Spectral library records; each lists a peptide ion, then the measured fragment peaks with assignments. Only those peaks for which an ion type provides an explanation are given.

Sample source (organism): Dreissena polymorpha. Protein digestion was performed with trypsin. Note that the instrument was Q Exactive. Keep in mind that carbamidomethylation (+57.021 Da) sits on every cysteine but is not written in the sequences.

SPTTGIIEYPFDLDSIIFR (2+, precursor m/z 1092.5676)
157.097 (Intensität 8) <a2>
175.119 (Intensität 10) <y1>
185.092 (Intensität 10) <b2>
268.129 (Intensität 8) <b3-H2O>
286.139 (Intensität 6) <b3>
357.177 (Intensität 6) <internal PTTG>
369.177 (Intensität 6) <b4-H2O>
426.197 (Intensität 16) <b5-H2O>
444.209 (Intensität 21) <b5>
470.262 (Intensität 9) <internal PTTGI>
529.298 (Intensität 30) <a6>
539.282 (Intensität 15) <b6-H2O>
557.293 (Intensität 25) <b6>
635.387 (Intensität 40) <y5>
670.376 (Intensität 7) <b7>
750.412 (Intensität 6) <y6>
799.417 (Intensität 7) <b8>
863.497 (Intensität 32) <y7>
978.524 (Intensität 5) <y8>
1125.593 (Intensität 6) <y9>
1222.646 (Intensität 100) <y10>
1385.709 (Intensität 49) <y11>
1496.741 (Intensität 11) <y12-H2O>
1514.753 (Intensität 52) <y12>
1627.838 (Intensität 60) <y13>
1740.930 (Intensität 7) <y14>
1797.949 (Intensität 15) <y15>
1899.002 (Intensität 5) <y16>
Confidence in the match: near certain

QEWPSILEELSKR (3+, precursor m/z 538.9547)
157.097 (Intensität 15) <internal PS-CO>
159.092 (Intensität 100) <imm(W)>
167.082 (Intensität 20) <internal PS-H2O>
173.128 (Intensität 12) <internal SI-CO>
175.119 (Intensität 40) <y1>
185.092 (Intensität 26) <internal PS>
201.124 (Intensität 9) <internal SI>
230.113 (Intensität 14) <a2>
240.098 (Intensität 17) <b2-H2O>
241.082 (Intensität 9) <b2-NH3>
258.109 (Intensität 10) <b2>
280.166 (Intensität 11) <internal PSI-H2O>
298.176 (Intensität 14) <internal PSI>
390.247 (Intensität 27) <y3>
391.231 (Intensität 8) <y10+++>
426.175 (Intensität 13) <b3-H2O>
437.754 (Intensität 11) <y7++>
503.329 (Intensität 33) <y4>
586.337 (Intensität 36) <y10++>
610.263 (Intensität 16) <b5-H2O>
632.373 (Intensität 40) <y5>
723.353 (Intensität 16) <b6-H2O>
743.407 (Intensität 11) <y6-H2O>
761.416 (Intensität 70) <y6>
874.500 (Intensität 63) <y7>
987.583 (Intensität 18) <y8>
1074.611 (Intensität 26) <y9>
1171.671 (Intensität 10) <y10>
Confidence in the match: near certain

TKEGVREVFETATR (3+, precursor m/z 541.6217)
120.081 (Intensität 31) <imm(F)>
158.092 (Intensität 10) <y1-NH3>
175.119 (Intensität 39) <y1>
230.150 (Intensität 6) <b2>
448.252 (Intensität 15) <y4>
577.295 (Intensität 9) <y5>
632.834 (Intensität 40) <y11++>
688.352 (Intensität 22) <y12-H2O++>
697.357 (Intensität 100) <y12++>
724.362 (Intensität 10) <y6>
761.406 (Intensität 7) <y13++>
952.481 (Intensität 7) <y8>
Confidence in the match: near certain

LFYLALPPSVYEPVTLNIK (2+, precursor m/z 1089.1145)
233.165 (Intensität 7) <a2>
261.159 (Intensität 17) <b2>
277.155 (Intensität 10) <internal YL>
283.143 (Intensität 8) <internal FY-CO>
298.212 (Intensität 13) <internal LAL>
311.138 (Intensität 10) <internal FY>
348.190 (Intensität 17) <internal YLA>
374.239 (Intensität 9) <y3>
424.223 (Intensität 29) <b3>
461.278 (Intensität 11) <internal YLAL>
495.258 (Intensität 24) <internal FYLA>
580.351 (Intensität 19) <a5>
588.368 (Intensität 9) <y5>
608.344 (Intensität 22) <b5>
673.318 (Intensität 19) <internal PPSVYE>
728.908 (Intensität 38) <y13++>
784.493 (Intensität 34) <y7>
1076.586 (Intensität 7) <y9>
1262.700 (Intensität 7) <y11>
1359.743 (Intensität 11) <y12>
1439.775 (Intensität 7) <y13-NH3>
1456.805 (Intensität 100) <y13>
Confidence in the match: near certain